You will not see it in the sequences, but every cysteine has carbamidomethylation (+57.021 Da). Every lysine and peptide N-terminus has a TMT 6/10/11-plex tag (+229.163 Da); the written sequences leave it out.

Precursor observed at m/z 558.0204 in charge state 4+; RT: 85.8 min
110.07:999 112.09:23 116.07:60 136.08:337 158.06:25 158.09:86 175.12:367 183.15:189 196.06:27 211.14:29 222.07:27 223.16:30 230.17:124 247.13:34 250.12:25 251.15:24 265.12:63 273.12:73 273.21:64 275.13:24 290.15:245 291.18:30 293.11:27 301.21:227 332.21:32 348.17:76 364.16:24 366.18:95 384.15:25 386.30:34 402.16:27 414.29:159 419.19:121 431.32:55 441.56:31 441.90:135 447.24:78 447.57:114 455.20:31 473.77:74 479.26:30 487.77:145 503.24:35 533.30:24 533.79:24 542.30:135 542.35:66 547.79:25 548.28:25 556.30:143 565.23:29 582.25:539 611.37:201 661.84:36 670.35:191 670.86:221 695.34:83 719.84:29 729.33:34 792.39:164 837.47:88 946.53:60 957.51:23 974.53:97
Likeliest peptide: ALQS[+79.9663]PEHHIDPIYEDR [very strong]
Theoretical neutral mass: 2228.0466 Da; Precursor error: +2.6 ppm; Share of listed intensity explained: 81%; Organism: Mus musculus; Residues the ladder does not order: S4-D10
Matched peaks:
* 110.07 = imm. H
* 582.25 = y4
* 175.12 = y1
* 136.08 = imm. Y
* 290.15 = y2
* 301.21 = b1
* 670.86 = b10-98^2+i
* 611.37 = b4-98
* 670.35 = b10-98^2
* 183.15 = int. PI-28
* 792.39 = y6
* 414.29 = b2
* 487.77 = b7-98^2
* 556.30 = b8-98^2
* 230.17 = intact tag
* 419.19 = y3
* 974.53 = b7-98
* 366.18 = int. HID
* 837.47 = b6-98
* 158.09 = y1-17
* 695.34 = y5
* 273.12 = y2-17
* 542.35 = b3
* 273.21 = a1
* 265.12 = int. YE-28
* 503.24 = int. HHID
* 247.13 = int. HH-28
* 729.33 = int. PEHHID
* 386.30 = a2
* 223.16 = int. HI-28
* 565.23 = y4-17
* 211.14 = int. PI
* 402.16 = y3-17
* 293.11 = int. YE
* 251.15 = int. HI
* 364.16 = int. PEH
* 275.13 = int. HH
* 112.09 = imm. R-17

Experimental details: organism=Mus musculus. Experimental condition: method: TMT labelled, phosphopeptide enrichment, LC-MS/MS. The digest was prepared with trypsin. MS2 fragmentation method: HCD.